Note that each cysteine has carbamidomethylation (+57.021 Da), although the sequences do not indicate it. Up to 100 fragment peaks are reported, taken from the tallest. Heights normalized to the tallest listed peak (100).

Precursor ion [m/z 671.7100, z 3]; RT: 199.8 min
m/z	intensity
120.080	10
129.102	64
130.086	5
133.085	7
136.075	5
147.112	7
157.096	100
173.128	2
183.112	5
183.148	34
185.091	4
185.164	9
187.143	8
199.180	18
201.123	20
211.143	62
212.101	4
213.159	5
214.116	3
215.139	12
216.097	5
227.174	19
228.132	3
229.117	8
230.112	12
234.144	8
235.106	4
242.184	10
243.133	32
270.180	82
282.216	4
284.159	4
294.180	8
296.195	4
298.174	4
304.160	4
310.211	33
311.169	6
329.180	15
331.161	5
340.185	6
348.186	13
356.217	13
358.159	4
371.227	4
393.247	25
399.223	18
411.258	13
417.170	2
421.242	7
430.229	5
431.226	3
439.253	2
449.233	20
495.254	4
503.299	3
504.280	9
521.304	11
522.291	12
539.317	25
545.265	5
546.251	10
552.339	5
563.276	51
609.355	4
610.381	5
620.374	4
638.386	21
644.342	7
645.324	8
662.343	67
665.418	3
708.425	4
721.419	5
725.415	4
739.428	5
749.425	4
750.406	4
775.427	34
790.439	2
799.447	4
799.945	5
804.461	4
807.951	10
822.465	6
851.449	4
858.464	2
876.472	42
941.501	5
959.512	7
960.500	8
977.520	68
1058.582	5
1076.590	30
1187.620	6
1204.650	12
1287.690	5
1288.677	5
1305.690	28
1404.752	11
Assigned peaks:
b1: 157.10
b2: 270.18
y9: 977.52
y6: 662.34
a1: 129.10
internal PL: 211.14
y5: 563.28
y8: 876.47
y7: 775.43
internal PL-CO: 183.15
internal PLV: 310.21
internal LE: 243.13
y10: 1076.59
y12: 1305.69
internal PLVTQ: 539.32
internal PLVTQV: 638.39
internal VT: 201.12
y4: 449.23
b3: 399.22
internal VTQ: 329.18
internal PLVT: 411.26
y3: 348.19
internal TQ: 230.11
y11: 1204.65
internal TL: 215.14
y13: 1404.75
y5-NH3: 546.25
y15++: 807.95
a2: 242.18
internal LV-CO: 185.16
y2: 234.14
internal TL-CO: 187.14
y9-NH3: 960.50
y1: 147.11
y9-H2O: 959.51
internal VTQ-H2O: 311.17
internal LEP: 340.19
y11-NH3: 1187.62
internal VT-H2O: 183.11
y1-NH3: 130.09
y3-NH3: 331.16
y12-NH3: 1288.68
y10-H2O: 1058.58
y8-NH3++: 430.23
y5-H2O: 545.27
internal NT: 216.10
internal LV: 213.16
y12-H2O: 1287.69
a3: 371.23
b5: 609.36
internal TQ-H2O: 212.10
b6: 708.43
internal QV: 228.13
y4-H2O: 431.23
internal VN: 214.12
internal VT-CO: 173.13
internal EPLV: 439.25
y8-H2O: 858.46
internal NTNS: 417.17
ID: [Carbamyl]-LLEPLVTQVTTLVNTNSK (high)
Precursor error: -3.6 ppm
Intensity explained: 80%
Bond coverage: 16 of 17
Organism: Homo sapiens
Neutral mass: 2012.108 Da

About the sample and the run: Taxonomy: Homo sapiens. Peptides were generated by digestion with trypsin. The fragments were produced by HCD.